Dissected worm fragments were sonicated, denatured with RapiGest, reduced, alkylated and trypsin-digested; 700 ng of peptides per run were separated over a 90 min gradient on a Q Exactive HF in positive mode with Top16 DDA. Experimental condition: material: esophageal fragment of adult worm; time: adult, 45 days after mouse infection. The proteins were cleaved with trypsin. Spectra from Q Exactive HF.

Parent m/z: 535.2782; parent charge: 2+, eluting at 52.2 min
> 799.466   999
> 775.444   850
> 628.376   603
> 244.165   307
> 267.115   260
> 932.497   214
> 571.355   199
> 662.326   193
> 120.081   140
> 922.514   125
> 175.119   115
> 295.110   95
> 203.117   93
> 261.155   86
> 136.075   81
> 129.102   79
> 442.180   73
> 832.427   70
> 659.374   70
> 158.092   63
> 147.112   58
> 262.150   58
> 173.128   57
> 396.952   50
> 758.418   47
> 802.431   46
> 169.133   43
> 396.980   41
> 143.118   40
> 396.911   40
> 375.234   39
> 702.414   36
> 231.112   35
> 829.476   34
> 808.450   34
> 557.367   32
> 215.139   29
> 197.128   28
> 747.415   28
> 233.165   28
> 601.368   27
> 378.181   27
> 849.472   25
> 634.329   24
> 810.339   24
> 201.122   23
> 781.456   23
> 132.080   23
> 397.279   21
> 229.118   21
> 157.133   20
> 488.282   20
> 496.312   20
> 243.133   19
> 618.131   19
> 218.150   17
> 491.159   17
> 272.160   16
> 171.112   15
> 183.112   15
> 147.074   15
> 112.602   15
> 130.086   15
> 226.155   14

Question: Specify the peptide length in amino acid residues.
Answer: A total of 9 residues.

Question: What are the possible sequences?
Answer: M(ox)FFGPVISR
ID confidence: very high, 99%

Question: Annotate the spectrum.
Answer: 175.119 is y1, 262.150 is y2, 375.234 is y3, 571.355 is y5, 628.376 is y6, 775.444 is y7, 922.514 is y8, 295.110 is b2, 442.180 is b3, 158.092 is y1-NH3, 758.418 is y7-NH3, 231.112 is b2-CH4SO, 378.181 is b3-CH4SO, 267.115 is a2, 169.133 is int PV-CO, 173.128 is int IS-CO, 183.112 is int IS-H2O, 197.128 is int PV, 201.122 is int IS, 120.081 is F immonium